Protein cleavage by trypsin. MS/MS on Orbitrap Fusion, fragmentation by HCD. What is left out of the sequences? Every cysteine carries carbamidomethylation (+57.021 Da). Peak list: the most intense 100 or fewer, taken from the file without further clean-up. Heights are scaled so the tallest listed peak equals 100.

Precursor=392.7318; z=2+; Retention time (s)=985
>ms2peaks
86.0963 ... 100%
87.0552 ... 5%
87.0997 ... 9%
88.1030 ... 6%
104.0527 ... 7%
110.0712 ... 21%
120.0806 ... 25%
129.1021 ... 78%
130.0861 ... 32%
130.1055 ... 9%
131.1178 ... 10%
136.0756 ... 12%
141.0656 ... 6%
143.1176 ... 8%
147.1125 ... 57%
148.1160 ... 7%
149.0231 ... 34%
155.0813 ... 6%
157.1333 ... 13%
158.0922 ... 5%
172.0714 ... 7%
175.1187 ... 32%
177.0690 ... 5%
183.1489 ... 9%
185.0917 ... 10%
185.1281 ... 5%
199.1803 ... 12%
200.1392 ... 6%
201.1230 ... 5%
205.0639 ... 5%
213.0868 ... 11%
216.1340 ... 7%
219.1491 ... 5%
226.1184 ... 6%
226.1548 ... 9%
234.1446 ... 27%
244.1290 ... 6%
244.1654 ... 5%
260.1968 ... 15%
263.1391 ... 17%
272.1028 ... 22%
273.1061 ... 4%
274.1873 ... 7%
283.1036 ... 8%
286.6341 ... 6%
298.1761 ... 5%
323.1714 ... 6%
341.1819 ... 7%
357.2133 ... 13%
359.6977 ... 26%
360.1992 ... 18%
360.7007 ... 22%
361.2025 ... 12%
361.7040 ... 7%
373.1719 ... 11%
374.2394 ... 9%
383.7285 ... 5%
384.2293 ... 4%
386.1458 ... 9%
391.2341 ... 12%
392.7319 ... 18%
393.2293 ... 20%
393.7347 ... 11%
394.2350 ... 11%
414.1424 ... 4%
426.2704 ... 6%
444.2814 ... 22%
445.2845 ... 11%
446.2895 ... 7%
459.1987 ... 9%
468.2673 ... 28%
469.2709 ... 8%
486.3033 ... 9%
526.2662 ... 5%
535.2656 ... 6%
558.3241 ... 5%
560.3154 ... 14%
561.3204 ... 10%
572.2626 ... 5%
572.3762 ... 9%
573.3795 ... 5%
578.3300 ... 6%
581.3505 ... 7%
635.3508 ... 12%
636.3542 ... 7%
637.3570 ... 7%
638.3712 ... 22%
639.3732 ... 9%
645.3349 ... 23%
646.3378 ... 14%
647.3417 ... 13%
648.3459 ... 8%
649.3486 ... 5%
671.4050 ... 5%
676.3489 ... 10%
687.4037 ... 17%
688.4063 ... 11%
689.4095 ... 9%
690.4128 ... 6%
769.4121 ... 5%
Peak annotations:
* 86.0963 = L/I immonium
* 87.0997 = L/I immonium+i
* 129.1021 = y1-H2O
* 130.0861 = y1-NH3
* 130.1055 = y1-H2O+i
* 147.1125 = y1
* 148.1160 = y1+i
* 185.0917 = a2
* 213.0868 = b2
* 216.1340 = y2-H2O
* 234.1446 = y2
* 298.1761 = int. PIS
* 323.1714 = b3-H2O
* 341.1819 = b3
* 383.7285 = parent-H2O²⁺
* 384.2293 = parent-H2O²⁺+i
* 392.7319 = parent²⁺
* 426.2704 = y4-H2O
* 444.2814 = y4
* 445.2845 = y4+i
* 446.2895 = y4+2i
* 572.3762 = y5
* 573.3795 = y5+i
* 687.4037 = y6
* 688.4063 = y6+i
* 689.4095 = y6+2i
* 690.4128 = y6+3i
Interpretation: PDKPISK
How sure: 95%
PTMs: none; Formula: C35H61N9O11; Precursor mass error: -0.0 ppm; Intensity explained: 38%; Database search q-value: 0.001; Precursor neutral mass: 783.449 Da; Order taken from the database: P4-I5